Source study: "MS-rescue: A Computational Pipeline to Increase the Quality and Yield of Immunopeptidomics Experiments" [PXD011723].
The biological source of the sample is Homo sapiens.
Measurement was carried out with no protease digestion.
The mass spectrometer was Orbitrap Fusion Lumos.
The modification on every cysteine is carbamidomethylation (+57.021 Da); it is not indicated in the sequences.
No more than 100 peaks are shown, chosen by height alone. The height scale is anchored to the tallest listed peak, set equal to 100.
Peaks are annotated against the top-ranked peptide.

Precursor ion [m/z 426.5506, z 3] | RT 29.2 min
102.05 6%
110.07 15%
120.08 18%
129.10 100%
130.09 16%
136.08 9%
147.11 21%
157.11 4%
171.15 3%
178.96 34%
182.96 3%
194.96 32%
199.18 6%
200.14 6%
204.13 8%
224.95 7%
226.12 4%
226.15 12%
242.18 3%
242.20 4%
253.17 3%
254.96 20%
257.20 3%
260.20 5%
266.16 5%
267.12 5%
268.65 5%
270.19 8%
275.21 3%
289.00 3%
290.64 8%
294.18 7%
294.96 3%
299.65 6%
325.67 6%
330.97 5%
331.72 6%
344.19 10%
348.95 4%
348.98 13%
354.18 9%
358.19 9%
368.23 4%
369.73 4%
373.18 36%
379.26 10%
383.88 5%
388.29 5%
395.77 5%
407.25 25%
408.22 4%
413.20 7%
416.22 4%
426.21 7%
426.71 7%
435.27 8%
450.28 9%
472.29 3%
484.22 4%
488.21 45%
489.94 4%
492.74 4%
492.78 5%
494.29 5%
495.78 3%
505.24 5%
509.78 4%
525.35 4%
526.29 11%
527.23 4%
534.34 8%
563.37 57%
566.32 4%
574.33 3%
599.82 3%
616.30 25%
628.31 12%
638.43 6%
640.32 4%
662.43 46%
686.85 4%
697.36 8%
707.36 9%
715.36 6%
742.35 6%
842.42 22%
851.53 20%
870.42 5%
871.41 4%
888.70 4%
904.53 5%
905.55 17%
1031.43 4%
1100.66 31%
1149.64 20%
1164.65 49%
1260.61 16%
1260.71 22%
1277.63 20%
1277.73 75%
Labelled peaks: 147.11 y1 +K; 294.18 y2 +F; 408.22 y3 +N; 628.31 y5 +GY; 742.35 y6 +N; 270.19 b2 +RI; 407.25 b3 +H; 204.13 b3^2; 268.65 b4^2 +E; 325.67 b5^2 +N; 707.36 b6 +G; 354.18 b6^2; 870.42 b7 +Y; 492.74 b8^2 +N; 129.10 y1-H2O; 130.09 y1-NH3; 253.17 b2-NH3; 484.22 b8-NH3^2; 242.20 a2; 379.26 a3; 842.42 a7; 1277.63 p; 102.05 immonium E; 110.07 immonium H; 120.08 immonium F; 136.08 immonium Y
Rank 1: RIHENGYNFK - 99%
Modifications: none
Molecular formula: C57H84N18O16
Theoretical neutral mass: 1276.6313 Da
Error: -1.0 ppm
Backbone bonds with an ion: 8 of 9
Neutral mass: 1276.630 Da
Looks chimeric with: RTDDKVIRFK (3+, m/z 426.58): 373.18 b3; 450.28 y3; 488.21 b4; 563.37 y4; 616.30 b5; 662.43 y5; 905.55 y7